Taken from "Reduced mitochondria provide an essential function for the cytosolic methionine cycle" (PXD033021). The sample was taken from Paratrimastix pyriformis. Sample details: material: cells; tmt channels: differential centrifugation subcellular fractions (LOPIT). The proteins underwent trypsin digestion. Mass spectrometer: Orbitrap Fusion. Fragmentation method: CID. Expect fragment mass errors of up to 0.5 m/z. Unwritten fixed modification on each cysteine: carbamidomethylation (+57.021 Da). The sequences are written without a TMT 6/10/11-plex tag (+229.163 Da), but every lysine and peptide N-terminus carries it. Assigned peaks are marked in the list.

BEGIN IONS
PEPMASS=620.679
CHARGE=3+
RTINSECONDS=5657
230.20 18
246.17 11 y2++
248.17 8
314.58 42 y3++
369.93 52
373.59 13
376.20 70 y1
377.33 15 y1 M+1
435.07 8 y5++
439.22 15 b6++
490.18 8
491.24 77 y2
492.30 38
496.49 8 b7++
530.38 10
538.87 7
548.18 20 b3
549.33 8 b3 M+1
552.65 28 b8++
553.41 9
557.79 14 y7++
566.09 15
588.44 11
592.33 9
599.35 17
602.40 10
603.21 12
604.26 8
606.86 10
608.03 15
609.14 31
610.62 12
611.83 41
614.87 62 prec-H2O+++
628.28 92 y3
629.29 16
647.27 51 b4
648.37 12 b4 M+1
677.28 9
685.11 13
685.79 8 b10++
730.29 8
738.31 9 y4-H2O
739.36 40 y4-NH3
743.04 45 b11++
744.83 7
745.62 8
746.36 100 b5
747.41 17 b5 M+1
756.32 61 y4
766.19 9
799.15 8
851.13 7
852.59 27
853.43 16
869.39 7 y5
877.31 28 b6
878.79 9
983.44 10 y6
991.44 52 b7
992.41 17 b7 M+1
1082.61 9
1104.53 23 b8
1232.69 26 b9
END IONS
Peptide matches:
* FGNVVMNIQHDK (firm)
Chemical formula: C77[13C]8H136N20[15N]2O22S
Share of listed intensity explained: 66%
Cleavages seen: 9 of 11
Protein: Pyruvate, phosphate dikinase (PPDK, A0SNX6)
Location: 135-146
Order taken from the database: F1-N3